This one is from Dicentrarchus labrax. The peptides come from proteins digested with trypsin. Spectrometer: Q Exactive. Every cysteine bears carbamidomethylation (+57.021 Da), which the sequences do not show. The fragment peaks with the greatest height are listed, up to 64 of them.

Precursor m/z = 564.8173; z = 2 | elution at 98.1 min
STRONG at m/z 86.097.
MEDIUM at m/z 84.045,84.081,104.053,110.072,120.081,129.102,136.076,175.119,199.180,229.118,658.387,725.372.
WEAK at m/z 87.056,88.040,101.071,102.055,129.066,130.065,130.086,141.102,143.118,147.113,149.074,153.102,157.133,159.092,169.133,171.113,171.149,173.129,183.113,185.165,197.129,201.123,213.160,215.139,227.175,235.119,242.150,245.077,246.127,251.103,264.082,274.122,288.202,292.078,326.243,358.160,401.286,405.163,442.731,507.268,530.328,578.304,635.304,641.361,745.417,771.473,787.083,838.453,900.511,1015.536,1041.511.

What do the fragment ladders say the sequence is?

The precursor at m/z 564.8173 with charge 2+ has a neutral mass of 1127.620 Da.

y series read C-terminus first; origin at water plus a proton (19.018):
y1 175.119: +156.101 = R
y2 288.202: +113.083 = L/I
y3 401.286: +113.084 = L/I
y4 530.328: +129.042 = E
y5 658.387: +128.059 = Q
y6 771.473: +113.086 = L/I
y7 900.511: +129.038 = E
y8 1015.536: +115.025 = D
Going from the last y ion to the whole peptide (MH+): 113.09 = L/I

With a proton (1.007) as the starting point, the b ladder from the N-terminus reads:
b2 229.118: +228.111 = a gap that may be D + L/I, or E + V, or M + P (this step gives no order)
b3 358.160: +129.042 = E

We match the spectrum to IDELQEILR, calculated mass 1127.619 Da. The masses do not tell L from I, so that choice is not read from the ladders.

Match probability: 99%
Annotation: [(86.097, "Imm-L/I"), (175.119, "y1"), (229.118, "b2"), (658.387, "y5"), (84.045, "Imm-E-H2O"), (199.180, "int IL-CO"), (201.123, "a2"), (227.175, "int IL"), (771.473, "y6"), (900.511, "y7"), (530.328, "y4"), (1015.536, "y8"), (102.055, "Imm-E"), (101.071, "Imm-Q"), (358.160, "b3"), (288.202, "y2"), (88.040, "Imm-D"), (242.150, "int LQ"), (401.286, "y3"), (641.361, "y5-NH3"), (245.077, "int DE")]
Probable second peptide in the scan: MCLFAGFQR, charge 2, m/z 565.27; its peaks: b2 292.078, b3 405.163, y4 507.268, y5 578.304, y6 725.372, y7 838.453